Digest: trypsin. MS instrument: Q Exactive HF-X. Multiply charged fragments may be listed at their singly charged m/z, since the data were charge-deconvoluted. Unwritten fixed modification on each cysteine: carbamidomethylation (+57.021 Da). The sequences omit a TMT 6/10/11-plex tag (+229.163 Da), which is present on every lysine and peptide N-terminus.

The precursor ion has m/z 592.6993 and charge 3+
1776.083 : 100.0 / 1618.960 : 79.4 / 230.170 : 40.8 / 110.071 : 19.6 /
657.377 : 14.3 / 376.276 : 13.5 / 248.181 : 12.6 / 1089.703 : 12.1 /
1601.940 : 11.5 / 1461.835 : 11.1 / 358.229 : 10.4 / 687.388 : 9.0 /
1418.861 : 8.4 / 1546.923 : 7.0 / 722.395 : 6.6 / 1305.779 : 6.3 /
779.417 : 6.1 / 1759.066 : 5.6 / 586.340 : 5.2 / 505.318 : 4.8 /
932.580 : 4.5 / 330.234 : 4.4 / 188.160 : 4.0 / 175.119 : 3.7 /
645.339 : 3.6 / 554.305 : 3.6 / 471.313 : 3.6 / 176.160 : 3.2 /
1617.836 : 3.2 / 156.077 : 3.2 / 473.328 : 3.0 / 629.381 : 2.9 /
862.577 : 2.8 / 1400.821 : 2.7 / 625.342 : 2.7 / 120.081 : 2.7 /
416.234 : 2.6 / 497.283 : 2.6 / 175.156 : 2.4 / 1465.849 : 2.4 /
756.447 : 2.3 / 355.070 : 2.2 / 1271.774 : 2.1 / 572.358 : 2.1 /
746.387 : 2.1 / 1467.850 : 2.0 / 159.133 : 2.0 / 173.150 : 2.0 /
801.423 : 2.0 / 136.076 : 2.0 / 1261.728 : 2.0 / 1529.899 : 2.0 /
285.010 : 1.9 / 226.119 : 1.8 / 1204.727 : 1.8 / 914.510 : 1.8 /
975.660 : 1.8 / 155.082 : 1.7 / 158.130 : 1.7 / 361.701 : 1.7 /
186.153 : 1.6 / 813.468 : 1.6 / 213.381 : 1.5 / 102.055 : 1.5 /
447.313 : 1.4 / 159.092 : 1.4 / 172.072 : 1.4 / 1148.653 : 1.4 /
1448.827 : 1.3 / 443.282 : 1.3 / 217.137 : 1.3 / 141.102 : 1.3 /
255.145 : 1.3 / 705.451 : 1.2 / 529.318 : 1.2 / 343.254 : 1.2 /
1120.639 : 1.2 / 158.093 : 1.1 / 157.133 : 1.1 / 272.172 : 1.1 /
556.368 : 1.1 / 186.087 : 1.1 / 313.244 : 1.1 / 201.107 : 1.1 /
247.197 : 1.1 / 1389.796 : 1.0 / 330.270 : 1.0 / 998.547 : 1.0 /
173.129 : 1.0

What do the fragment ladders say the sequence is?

The uncharged mass of the precursor at m/z 592.6993 (3+) is 1775.076 Da.

In the y series, reading runs from the C-terminus and begins at water plus a proton (19.018):
y1 376.276: +357.258 = K(+229.16)
y2 505.318: +129.042 = E
y3 862.577: +357.259 = K(+229.16)
y4 975.660: +113.083 = L/I
y5 1089.703: +114.043 = N
y6 1204.727: +115.024 = D
y7 1305.779: +101.052 = T
y8 1418.861: +113.082 = L/I
Last y ion to MH+: 357.22 = Q with the terminal +229.16

Stepping through the b ions from the N-terminus, beginning from a proton (1.007):
b1 358.229: +357.222 = Q with the terminal +229.16
b2 471.313: +113.084 = L/I
b3 572.358: +101.045 = T
b4 687.388: +115.030 = D
b5 801.423: +114.035 = N
b6 914.510: +113.087 = L/I
b7 1271.774: +357.264 = K(+229.16)
b8 1400.821: +129.047 = E
Interval from the last b ion to the full peptide (MH+ less H2O): 357.25 = K(+229.16)

matched_peptide = QLTDNLKEK; calculated_mass = 1775.076 Da. The masses do not tell L from I, so that choice is not read from the ladders.

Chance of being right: 0.99
Interpreted peaks:
376.276,y1
505.318,y2
862.577,y3
975.660,y4
1089.703,y5
1204.727,y6
1305.779,y7
1418.861,y8
358.229,b1
471.313,b2
572.358,b3
687.388,b4
801.423,b5
914.510,b6
1271.774,b7
1400.821,b8
330.234,a1
1776.083,parent
102.055,immonium E
230.170,whole tag